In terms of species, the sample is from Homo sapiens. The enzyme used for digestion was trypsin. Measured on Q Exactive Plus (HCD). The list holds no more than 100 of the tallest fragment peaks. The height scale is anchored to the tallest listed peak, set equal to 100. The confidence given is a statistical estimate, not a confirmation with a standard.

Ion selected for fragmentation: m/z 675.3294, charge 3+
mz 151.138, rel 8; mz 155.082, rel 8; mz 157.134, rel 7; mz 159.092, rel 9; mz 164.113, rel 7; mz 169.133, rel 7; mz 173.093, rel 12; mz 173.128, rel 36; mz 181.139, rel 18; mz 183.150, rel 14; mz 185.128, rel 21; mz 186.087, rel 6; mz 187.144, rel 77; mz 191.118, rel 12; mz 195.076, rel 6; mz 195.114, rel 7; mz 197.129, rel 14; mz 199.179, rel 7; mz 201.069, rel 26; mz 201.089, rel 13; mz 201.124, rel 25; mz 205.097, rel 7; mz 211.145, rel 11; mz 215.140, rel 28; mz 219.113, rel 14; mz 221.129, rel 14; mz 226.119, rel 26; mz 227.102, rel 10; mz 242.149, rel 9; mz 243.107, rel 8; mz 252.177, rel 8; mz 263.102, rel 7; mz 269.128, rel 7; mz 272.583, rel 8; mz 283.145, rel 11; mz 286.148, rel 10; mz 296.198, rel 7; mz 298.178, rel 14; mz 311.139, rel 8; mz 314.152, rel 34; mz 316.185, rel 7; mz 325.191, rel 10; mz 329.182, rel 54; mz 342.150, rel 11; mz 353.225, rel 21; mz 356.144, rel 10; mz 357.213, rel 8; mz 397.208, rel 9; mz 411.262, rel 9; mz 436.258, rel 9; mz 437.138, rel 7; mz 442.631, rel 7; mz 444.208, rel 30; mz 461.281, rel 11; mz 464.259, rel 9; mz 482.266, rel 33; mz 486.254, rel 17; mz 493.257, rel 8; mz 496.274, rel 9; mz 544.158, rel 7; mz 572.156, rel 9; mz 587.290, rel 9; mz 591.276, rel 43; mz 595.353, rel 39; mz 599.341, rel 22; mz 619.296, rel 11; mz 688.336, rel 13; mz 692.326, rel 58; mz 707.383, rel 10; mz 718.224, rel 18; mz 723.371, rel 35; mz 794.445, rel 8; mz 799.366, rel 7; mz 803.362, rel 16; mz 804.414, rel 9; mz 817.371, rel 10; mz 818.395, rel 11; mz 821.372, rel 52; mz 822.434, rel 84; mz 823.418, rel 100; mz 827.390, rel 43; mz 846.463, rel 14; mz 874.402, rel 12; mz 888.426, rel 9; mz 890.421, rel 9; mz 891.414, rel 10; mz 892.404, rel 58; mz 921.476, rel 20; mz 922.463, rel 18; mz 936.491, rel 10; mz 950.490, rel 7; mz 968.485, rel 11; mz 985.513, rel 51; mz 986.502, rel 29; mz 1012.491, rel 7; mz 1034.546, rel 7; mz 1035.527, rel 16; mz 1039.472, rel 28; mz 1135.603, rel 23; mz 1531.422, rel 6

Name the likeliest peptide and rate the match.
TPQPIGEVYFAETFDSGR[+10.0083] - very strong, 99%

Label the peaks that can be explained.
y1 = 185.128, y2 = 242.149, y3 = 329.182, y4 = 444.208, y5 = 591.276, y6 = 692.326, y7 = 821.372, y8 = 892.404, y9 = 1039.472, b7 = 723.371, b8 = 822.434, b9 = 985.513, y7-H2O = 803.362, y8-H2O = 874.402, b9-NH3 = 968.485, a8 = 794.445, precursor^2 = 1012.491, internal PIGE = 397.208, internal PQPI = 436.258, internal PIGEV = 496.274

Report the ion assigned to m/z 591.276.
That peak, m/z 591.276, is y5: the last 5 residues (FDSGR), charge 1+.